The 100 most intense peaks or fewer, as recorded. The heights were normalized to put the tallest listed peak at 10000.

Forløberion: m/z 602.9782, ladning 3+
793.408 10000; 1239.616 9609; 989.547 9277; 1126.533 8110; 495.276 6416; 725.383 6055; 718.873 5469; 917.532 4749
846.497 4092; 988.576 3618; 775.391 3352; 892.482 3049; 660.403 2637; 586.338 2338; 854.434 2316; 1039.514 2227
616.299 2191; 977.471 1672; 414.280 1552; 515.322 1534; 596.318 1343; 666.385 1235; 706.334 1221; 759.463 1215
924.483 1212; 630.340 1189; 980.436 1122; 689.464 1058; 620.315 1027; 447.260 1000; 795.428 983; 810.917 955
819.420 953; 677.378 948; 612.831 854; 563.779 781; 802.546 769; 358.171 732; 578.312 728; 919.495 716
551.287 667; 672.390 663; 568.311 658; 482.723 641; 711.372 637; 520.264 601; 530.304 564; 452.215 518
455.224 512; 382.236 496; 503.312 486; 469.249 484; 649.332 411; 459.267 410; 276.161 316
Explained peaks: 503.312 = y4, 666.385 = y5, 795.428 = y6, 924.483 = y7, 1039.514 = y8, 1126.533 = y9, 563.779 = y9++, 1239.616 = y10, 620.315 = y10++, 725.383 = y12++, 810.917 = y14++, 854.434 = y15++, 358.171 = b4, 455.224 = b5, 568.311 = b6, 551.287 = b6-NH3
Best hit: VSGNPILSDEEYDKLK
Conf.: 99%
Close rivals: nothing close
PTMs: none; Elemental formula: C79H127N19O29; Monoisotopic mass: 1805.9047 Da; Mass error: +4.5 ppm; Share of listed intensity explained: 32%; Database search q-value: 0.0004; Neutral mass: 1805.913 Da; Peptide ends: one end was not made by the enzyme; Order not shown by the fragments: G3-N4, D13-K16

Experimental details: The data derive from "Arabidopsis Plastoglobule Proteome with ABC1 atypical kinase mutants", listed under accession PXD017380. Source organism: Arabidopsis thaliana. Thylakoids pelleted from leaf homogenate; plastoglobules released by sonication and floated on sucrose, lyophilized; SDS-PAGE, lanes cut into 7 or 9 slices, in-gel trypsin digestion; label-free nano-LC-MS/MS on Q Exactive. Experimental condition: strain: Col-0; time: 2.5 weeks growth; medium: soil, 16 hour photoperiod. Protein digestion was performed with trypsin. Instrument = Q Exactive.